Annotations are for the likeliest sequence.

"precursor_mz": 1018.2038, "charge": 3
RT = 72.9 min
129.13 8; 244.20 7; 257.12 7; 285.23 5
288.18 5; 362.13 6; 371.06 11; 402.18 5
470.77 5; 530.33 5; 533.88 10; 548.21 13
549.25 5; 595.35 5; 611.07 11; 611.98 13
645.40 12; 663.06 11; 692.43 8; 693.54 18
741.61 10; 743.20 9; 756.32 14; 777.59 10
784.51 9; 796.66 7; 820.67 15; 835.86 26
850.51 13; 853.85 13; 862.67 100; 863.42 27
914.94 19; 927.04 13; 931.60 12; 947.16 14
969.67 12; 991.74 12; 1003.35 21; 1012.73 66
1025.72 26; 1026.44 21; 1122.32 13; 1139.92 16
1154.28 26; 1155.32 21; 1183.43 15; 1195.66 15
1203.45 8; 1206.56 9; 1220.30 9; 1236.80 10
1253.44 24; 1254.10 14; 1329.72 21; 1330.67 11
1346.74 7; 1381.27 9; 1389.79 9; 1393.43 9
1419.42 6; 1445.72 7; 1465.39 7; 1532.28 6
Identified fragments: y3 = 362.13, y4 = 548.21, y5 = 663.06, y8 = 1003.35, y11 = 1329.72, b3 = 371.06, b12^2+ = 692.43, b15^2+ = 862.67, b18^2+ = 1025.72, b21^2+ = 1195.66, b22^2+ = 1253.44, b24^2+ = 1389.79, b24^3+ = 927.04, b25^3+ = 969.67, y2-18 = 257.12, y4-18 = 530.33, b6-17 = 595.35, y14^2+ or b22^3+ = 835.86, b15-17^2+ or b15-18^2+ = 853.85, y4 iso1 = 549.25, y11 iso1 = 1330.67
Proposed peptide: VDRLAGIINFQRPKDPNDLLNDWSQK
Estimated probability: 90%
PTMs: none | Precursor mass error: +0.2 ppm | Bond coverage: 9 of 25 | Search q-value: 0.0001 | Observed mass: 3051.590 Da | Residues the ladder does not order: V1-R3, L4-R12, P13-D15, P16-D18, L19-N21

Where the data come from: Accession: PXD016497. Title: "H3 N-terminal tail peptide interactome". The sample under study is from Xenopus laevis. The protease here was trypsin. MS/MS on Orbitrap Fusion, fragmentation by HCD. Fragment tolerance: 0.5 m/z.